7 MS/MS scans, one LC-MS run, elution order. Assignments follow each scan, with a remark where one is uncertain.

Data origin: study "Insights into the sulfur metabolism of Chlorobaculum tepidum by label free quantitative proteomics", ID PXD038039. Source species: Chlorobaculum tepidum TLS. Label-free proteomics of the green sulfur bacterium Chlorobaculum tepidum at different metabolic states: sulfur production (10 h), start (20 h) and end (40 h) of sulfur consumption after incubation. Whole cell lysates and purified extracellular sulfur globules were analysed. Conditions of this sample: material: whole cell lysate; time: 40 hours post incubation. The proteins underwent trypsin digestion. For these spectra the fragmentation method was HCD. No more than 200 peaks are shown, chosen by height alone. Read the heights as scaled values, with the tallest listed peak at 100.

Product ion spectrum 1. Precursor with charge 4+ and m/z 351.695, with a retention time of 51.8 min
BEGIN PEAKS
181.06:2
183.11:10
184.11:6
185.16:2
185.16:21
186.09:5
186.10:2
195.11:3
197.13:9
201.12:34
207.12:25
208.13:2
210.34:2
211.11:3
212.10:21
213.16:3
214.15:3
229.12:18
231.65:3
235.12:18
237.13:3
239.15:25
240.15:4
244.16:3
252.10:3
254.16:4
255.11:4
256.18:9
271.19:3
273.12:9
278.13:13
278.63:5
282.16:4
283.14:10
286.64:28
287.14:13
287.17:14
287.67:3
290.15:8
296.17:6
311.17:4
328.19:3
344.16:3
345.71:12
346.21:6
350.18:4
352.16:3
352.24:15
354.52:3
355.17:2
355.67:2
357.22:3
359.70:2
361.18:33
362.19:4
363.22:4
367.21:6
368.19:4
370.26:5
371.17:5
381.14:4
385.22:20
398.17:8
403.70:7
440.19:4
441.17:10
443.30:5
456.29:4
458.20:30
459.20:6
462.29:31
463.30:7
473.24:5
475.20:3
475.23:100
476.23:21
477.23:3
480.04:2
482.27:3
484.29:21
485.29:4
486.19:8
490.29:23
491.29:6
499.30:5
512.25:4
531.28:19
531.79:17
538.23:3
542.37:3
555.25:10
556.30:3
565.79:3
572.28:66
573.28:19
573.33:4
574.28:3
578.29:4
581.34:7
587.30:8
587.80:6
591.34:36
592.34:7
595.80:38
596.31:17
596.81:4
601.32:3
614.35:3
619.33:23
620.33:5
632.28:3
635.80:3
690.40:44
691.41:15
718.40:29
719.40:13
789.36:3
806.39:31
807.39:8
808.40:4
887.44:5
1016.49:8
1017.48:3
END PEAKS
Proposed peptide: IVEVRPHPNADR picked at isotope +1 (99%)
Chemical formula: C60H99N21O18 | Theoretical neutral mass: 1401.7477 Da | Backbone bonds with an ion: 8 of 11 | Source protein: Phenylalanine--tRNA ligase beta subunit (pheT, Q8KEF9) | Taxon: Chlorobaculum tepidum
Peaks accounted for: 184.11 -> int PN-CO | 185.16 -> a(2) | 186.09 -> int NA | 201.12 -> int VE-CO | 207.12 -> int PH-CO | 208.13 -> int PH-CO isotope | 211.11 -> int VE-H2O | 212.10 -> int PN | 213.16 -> b(2) | 229.12 -> int VE | 235.12 -> int PH | 254.16 -> int RP | 256.18 -> int VR | 273.12 -> y(2)-NH3 | 278.13 -> y(5)-NH3(2+) | 278.63 -> y(5)-NH3(2+) isotope | 283.14 -> int PNA | 286.64 -> y(5)(2+) | 287.14 -> y(5)(2+) isotope | 290.15 -> y(2) | 328.19 -> int VEV | 344.16 -> y(3)-NH3 | 354.52 -> y(9)(3+) | 355.17 -> y(6)(2+) | 355.67 -> y(6)(2+) isotope | 361.18 -> y(3) | 362.19 -> y(3) isotope | 367.21 -> int EVR-H2O | 385.22 -> int EVR | 398.17 -> int PNAD | 403.70 -> y(7)(2+) | 458.20 -> y(4)-NH3 | 459.20 -> y(4)-NH3 isotope | 473.24 -> y(8)-NH3(2+) | 475.23 -> y(4) | 476.23 -> y(4) isotope | 477.23 -> y(4) 2nd isotope | 482.27 -> int EVRP | 484.29 -> int VEVR | 485.29 -> int VEVR isotope | 490.29 -> int VRPH | 491.29 -> int VRPH isotope | 531.28 -> y(9)(2+) | 531.79 -> y(9)(2+) isotope | 555.25 -> y(5)-NH3 | 572.28 -> y(5) | 573.28 -> y(5) isotope | 574.28 -> y(5) 2nd isotope | 587.30 -> y(10)-NH3(2+) | 587.80 -> y(10)-NH3(2+) isotope | 595.80 -> y(10)(2+) | 596.31 -> y(10)(2+) isotope | 596.81 -> y(10)(2+) 2nd isotope | 632.28 -> int PHPNAD | 789.36 -> y(7)-NH3 | 806.39 -> y(7) | 807.39 -> y(7) isotope | 808.40 -> y(7) 2nd isotope

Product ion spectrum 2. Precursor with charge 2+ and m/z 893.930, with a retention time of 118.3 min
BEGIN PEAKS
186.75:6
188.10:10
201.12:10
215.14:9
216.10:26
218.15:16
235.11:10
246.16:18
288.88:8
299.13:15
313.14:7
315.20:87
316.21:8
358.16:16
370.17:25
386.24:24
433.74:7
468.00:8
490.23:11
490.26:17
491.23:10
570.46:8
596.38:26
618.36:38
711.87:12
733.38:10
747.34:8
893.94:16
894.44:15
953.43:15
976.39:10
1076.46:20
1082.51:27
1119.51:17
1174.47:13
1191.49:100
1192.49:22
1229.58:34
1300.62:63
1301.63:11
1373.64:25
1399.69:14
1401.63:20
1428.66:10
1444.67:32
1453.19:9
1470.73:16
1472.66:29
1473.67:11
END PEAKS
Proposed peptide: NTTAVAFAYDDPIAPAK plus a sodium ion in place of a proton (+21.982 Da), site not determined (90%)
Source protein: Large ribosomal subunit protein uL10 (rplJ, Q8KG17) | Taxon: Chlorobaculum tepidum
Peaks accounted for: 188.10 -> a(2) | 201.12 -> y(2)-NH3 | 216.10 -> b(2) | 218.15 -> y(2) | 235.11 -> int AY | 299.13 -> b(3)-H2O | 315.20 -> y(3) | 316.21 -> y(3) isotope | 370.17 -> b(4)-H2O | 386.24 -> y(4) | 596.38 -> y(6) | 733.38 -> y(7) | 893.94 -> precursor(2+) | 894.44 -> precursor(2+) isotope | 1082.51 -> y(10) | 1174.47 -> b(11)-NH3 | 1191.49 -> b(11) | 1192.49 -> b(11) isotope | 1229.58 -> y(11) | 1300.62 -> y(12) | 1301.63 -> y(12) isotope | 1373.64 -> a(13) | 1399.69 -> y(13) | 1401.63 -> b(13) | 1444.67 -> a(14) | 1470.73 -> y(14) | 1472.66 -> b(14) | 1473.67 -> b(14) isotope

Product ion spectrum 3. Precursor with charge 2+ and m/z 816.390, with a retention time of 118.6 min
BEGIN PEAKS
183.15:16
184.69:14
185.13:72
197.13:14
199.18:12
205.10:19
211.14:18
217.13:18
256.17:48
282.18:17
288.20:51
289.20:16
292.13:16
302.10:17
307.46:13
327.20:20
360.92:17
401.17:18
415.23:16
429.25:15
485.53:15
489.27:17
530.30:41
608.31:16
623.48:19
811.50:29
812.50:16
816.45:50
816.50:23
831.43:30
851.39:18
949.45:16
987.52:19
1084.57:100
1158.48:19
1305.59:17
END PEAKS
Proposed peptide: LAAAFGSYGW[+31.9898]SGEGVK (35%)
Peaks accounted for: 185.13 -> b(2) | 256.17 -> b(3) | 292.13 -> int FGS | 327.20 -> b(4) | 489.27 -> y(5) | 851.39 -> y(8)

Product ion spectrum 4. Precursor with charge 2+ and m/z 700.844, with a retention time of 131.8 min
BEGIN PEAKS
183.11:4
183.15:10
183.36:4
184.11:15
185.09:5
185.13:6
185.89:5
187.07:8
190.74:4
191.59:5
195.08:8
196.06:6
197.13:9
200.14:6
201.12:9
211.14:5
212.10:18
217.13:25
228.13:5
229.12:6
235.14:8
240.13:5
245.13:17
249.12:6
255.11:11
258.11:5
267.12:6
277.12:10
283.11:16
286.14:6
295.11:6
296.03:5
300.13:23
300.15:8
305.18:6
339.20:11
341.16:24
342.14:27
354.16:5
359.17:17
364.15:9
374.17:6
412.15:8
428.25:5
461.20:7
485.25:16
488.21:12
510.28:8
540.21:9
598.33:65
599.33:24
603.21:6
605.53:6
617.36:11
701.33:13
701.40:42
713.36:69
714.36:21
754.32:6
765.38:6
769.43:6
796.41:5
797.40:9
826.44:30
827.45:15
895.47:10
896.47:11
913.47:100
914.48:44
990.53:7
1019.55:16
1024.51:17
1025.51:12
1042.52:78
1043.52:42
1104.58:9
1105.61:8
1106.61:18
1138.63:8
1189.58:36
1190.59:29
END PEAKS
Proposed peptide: NPFESIDID[-18.0106]GVGR (85%)
Chemical formula: C61H93N17O21 | Theoretical neutral mass: 1399.6732 Da | Backbone bonds with an ion: 7 of 12 | Source protein: Pyruvate, phosphate dikinase (ppd, Q8KBV0) | Taxon: Chlorobaculum tepidum
Peaks accounted for: 183.11 -> int SI-H2O | 184.11 -> a(2) | 195.08 -> b(2)-NH3 | 201.12 -> int SI | 212.10 -> b(2) | 217.13 -> int PF-CO | 229.12 -> int ID | 245.13 -> int PF | 249.12 -> int FE-CO | 277.12 -> int FE | 341.16 -> b(3)-H2O | 342.14 -> b(3)-NH3 | 359.17 -> b(3) | 364.15 -> int FES | 374.17 -> int PFE | 461.20 -> int PFES | 485.25 -> y(5) | 488.21 -> b(4) | 598.33 -> y(6) | 599.33 -> y(6) isotope | 713.36 -> y(7) | 714.36 -> y(7) isotope | 826.44 -> y(8) | 827.45 -> y(8) isotope | 895.47 -> y(9)-H2O | 896.47 -> y(9)-H2O isotope | 913.47 -> y(9) | 914.48 -> y(9) isotope | 1024.51 -> y(10)-H2O | 1025.51 -> y(10)-H2O isotope | 1042.52 -> y(10) | 1043.52 -> y(10) isotope | 1189.58 -> y(11) | 1190.59 -> y(11) isotope

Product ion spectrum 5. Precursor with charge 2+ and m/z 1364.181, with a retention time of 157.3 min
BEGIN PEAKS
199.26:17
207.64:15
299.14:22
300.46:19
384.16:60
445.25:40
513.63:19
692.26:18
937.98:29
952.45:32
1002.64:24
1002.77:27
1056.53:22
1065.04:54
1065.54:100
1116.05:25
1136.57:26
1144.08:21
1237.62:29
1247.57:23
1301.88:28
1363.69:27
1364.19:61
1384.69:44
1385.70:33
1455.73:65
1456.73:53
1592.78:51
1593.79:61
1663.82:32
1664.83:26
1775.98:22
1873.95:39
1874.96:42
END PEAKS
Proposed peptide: YYGITPGTPLAHAFTAINYTEAAQR picked at isotope +1 (99%)
Chemical formula: C125H184N32O37 | Theoretical neutral mass: 2725.3500 Da | Backbone bonds with an ion: 12 of 24 | Source protein: Sulfur oxidation protein SoxB (soxB, Q8KDM5) | Taxon: Chlorobaculum tepidum
Peaks accounted for: 299.14 -> a(2) | 384.16 -> b(3) | 445.25 -> y(4) | 952.45 -> y(8) | 1056.53 -> y(20)-NH3(2+) | 1065.04 -> y(20)(2+) | 1065.54 -> y(9) | 1136.57 -> y(10) | 1237.62 -> y(11) | 1384.69 -> y(12) | 1385.70 -> y(12) isotope | 1455.73 -> y(13) | 1456.73 -> y(13) isotope | 1592.78 -> y(14) | 1593.79 -> y(14) isotope | 1663.82 -> y(15) | 1664.83 -> y(15) isotope | 1873.95 -> y(17) | 1874.96 -> y(17) isotope

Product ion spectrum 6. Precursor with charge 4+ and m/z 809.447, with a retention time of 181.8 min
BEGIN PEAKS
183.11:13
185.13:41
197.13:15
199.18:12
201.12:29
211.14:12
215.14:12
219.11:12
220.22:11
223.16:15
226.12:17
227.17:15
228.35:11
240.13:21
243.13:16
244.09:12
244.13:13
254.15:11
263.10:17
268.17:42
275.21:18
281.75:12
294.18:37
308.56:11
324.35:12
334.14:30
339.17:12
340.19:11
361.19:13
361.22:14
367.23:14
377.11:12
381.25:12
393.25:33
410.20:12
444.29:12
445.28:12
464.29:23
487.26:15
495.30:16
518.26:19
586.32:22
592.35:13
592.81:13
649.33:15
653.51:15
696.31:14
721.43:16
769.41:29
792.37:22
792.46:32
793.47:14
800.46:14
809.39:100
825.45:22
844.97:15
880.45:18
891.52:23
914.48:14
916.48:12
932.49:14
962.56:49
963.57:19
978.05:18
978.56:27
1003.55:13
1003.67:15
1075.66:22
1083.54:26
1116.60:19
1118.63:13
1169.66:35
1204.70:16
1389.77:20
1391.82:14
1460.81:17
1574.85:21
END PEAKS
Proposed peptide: LAFDALKAGQTYPAVLNAANEIAVAAFLDKK picked at isotope +1 (90%)
Chemical formula: C149H237N37O43 | Theoretical neutral mass: 3232.7496 Da | Backbone bonds with an ion: 14 of 30 | Source protein: 1-deoxy-D-xylulose 5-phosphate reductoisomerase (dxr, Q8KG43) | Taxon: Chlorobaculum tepidum
Peaks accounted for: 185.13 -> b(2) | 268.17 -> int PAV | 275.21 -> y(2) | 334.14 -> int AFD | 381.25 -> int PAVL | 495.30 -> int PAVLN | 518.26 -> b(5) | 721.43 -> y(6) | 792.46 -> y(7) | 891.52 -> y(8) | 914.48 -> b(18)-NH3(2+) | 962.56 -> y(9) | 963.57 -> y(9) isotope | 978.05 -> y(19)(2+) | 1075.66 -> y(10) | 1116.60 -> b(11) | 1204.70 -> y(11) | 1389.77 -> y(13) | 1460.81 -> y(14) | 1574.85 -> y(15)

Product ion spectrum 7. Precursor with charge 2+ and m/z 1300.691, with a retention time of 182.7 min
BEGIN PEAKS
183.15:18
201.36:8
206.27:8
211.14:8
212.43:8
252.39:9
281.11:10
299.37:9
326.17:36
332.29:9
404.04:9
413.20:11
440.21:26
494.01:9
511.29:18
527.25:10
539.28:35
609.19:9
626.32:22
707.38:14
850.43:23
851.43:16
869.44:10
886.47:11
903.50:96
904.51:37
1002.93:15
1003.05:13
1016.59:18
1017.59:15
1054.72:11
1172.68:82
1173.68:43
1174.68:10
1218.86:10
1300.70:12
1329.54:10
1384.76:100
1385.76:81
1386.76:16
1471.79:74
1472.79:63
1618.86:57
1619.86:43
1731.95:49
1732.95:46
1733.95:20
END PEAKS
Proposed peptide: EISPIDNVLFSPDGVIPVYANLAR picked at isotope +1 (90%)
Chemical formula: C119H187N29O36 | Theoretical neutral mass: 2598.3694 Da | Backbone bonds with an ion: 8 of 23 | Source protein: Phytoene desaturase (CT0807, Q8KE83) | Taxon: Chlorobaculum tepidum
Peaks accounted for: 183.15 -> int PI-CO | 211.14 -> int PI | 326.17 -> int PID | 413.20 -> int SPID | 440.21 -> int PIDN | 539.28 -> int PIDNV | 707.38 -> y(6) | 850.43 -> b(8)-H2O | 851.43 -> b(8)-H2O isotope | 903.50 -> y(8) | 904.51 -> y(8) isotope | 1016.59 -> y(9) | 1017.59 -> y(9) isotope | 1172.68 -> y(11) | 1173.68 -> y(11) isotope | 1174.68 -> y(11) 2nd isotope | 1384.76 -> y(13) | 1385.76 -> y(13) isotope | 1386.76 -> y(13) 2nd isotope | 1471.79 -> y(14) | 1472.79 -> y(14) isotope | 1618.86 -> y(15) | 1619.86 -> y(15) isotope | 1731.95 -> y(16) | 1732.95 -> y(16) isotope | 1733.95 -> y(16) 2nd isotope